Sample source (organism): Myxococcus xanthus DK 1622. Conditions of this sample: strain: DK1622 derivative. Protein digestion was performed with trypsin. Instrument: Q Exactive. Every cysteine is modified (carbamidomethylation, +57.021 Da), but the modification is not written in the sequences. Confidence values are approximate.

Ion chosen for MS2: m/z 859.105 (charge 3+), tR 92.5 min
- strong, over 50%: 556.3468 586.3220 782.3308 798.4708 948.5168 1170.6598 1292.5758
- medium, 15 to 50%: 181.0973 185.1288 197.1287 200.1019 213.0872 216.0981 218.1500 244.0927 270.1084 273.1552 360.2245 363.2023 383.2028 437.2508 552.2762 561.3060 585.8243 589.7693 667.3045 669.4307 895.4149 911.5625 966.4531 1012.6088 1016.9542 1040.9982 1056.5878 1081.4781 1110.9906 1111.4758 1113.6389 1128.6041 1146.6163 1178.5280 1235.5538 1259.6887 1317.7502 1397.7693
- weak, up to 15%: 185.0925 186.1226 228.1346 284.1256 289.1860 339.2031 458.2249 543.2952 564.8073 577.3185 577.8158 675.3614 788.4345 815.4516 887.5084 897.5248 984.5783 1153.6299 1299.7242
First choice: WPVLPHGVGLNIGGPDALDDDYVR, 99%
Theoretical neutral mass: 2574.2867 Da | Intensity explained: 34% | From protein: Uncharacterized protein (MXAN_4955, Q1D2L2) | Protein's organism: Myxococcus xanthus | Neutral mass: 2574.293 Da
Assigned peaks:
m/z 437.2508: y3 +YVR
m/z 552.2762: y4 +D
m/z 667.3045: y5 +D
m/z 782.3308: y6 +D
m/z 895.4149: y7 +L
m/z 966.4531: y8 +A
m/z 1081.4781: y9 +D
m/z 1178.5280: y10 +P
m/z 589.7693: y10^2
m/z 1235.5538: y11 +G
m/z 1292.5758: y12 +G
m/z 585.8243: b11^2
m/z 1397.7693: b14 +IGG
m/z 228.1346: internal IGG
m/z 270.1084: internal GPD
m/z 284.1256: internal PDA